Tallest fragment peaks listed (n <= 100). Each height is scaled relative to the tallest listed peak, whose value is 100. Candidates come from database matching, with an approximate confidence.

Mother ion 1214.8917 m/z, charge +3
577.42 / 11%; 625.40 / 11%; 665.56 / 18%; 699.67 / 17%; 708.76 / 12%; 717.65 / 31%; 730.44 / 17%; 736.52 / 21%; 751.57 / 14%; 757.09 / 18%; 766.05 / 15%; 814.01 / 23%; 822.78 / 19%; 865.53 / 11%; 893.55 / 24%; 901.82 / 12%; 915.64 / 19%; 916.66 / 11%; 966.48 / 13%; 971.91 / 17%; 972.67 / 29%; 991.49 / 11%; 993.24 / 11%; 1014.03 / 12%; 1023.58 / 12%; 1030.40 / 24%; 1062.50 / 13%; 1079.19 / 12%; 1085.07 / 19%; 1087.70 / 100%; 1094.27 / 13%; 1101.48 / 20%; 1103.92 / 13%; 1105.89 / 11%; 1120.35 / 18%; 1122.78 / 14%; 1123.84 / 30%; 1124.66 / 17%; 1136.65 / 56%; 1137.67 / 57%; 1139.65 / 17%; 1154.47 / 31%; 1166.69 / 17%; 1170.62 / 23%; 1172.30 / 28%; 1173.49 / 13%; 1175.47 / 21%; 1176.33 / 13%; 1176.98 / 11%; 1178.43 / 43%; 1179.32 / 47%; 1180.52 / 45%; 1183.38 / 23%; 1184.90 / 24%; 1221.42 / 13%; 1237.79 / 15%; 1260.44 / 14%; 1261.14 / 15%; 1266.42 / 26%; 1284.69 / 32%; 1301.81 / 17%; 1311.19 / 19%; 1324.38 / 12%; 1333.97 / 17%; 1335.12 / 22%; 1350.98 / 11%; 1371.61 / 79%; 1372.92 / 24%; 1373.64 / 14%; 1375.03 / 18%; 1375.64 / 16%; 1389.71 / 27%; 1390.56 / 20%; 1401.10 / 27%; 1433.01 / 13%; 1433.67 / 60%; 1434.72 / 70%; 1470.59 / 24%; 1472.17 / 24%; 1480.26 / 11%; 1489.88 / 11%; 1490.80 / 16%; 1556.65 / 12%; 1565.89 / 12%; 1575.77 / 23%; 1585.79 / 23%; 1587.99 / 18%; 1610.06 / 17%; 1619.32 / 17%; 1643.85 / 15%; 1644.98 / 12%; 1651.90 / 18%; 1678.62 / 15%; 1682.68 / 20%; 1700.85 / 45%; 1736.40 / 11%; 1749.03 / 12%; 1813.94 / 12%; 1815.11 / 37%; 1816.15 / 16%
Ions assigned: 736.52 = y7; 865.53 = y8 +E; 966.48 = y9 +T; 1023.58 = y10 +G; 1284.69 = y12 +C[Carbamidomethyl]T; 1371.61 = y13 +S; 1470.59 = y14 +V; 1585.79 = y15 +D; 1700.85 = y16 +D; 1813.94 = y17 +L; 1105.89 = y20^2 +PIW; 1401.10 = y26^2; 577.42 = b6; 1433.67 = b15; 717.65 = b15^2; 766.05 = b16^2 +P; 1643.85 = b17 +I; 915.64 = b18^2 +W; 971.91 = b19^2 +L; 1136.65 = b22^2 +DDV; 1260.44 = b24^2 +SC[Carbamidomethyl]; 1389.71 = b27^2 +TGT; 1489.88 = b29^2 +EA; 1749.03 = b34^2; 1682.68 = y16-18; 1644.98 = b17 13C
Assignment: ALSAPHGAHFGQGSDPIWLDDVSC[Carbamidomethyl]TGTEAGLSTC[Carbamidomethyl]K
Confidence in the match: high
Modified residues: carbamidomethylation on C24 and carbamidomethylation on C34
Molecular formula: C155H236N44O54S2
Backbone bonds with an ion: 18 of 34
Precursor neutral mass: 3641.653 Da
Order not shown by the fragments: A1-H6, G7-H9, F10-D15, G30-C34

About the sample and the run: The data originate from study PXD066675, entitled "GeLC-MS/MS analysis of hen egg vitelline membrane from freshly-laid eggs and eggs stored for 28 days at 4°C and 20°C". Species sampled: Gallus gallus. The study asks how the proteome of the hen egg vitelline membrane changes during 28 days of egg storage at 4 °C and at 20 °C. Membranes from freshly laid eggs and from stored eggs were pooled (six pools of four eggs per condition) and analysed by label-free GeLC-MS/MS in technical triplicate. Recorded for this sample: strain: Lohmann Tradition laying hens; material: egg vitelline membrane; time: 28 days storage; treatment: storage at 4 °C. Proteolysis was carried out with trypsin. MS used: LTQ Orbitrap Velos. Low-resolution MS/MS; allow 0.5 m/z on fragment masses.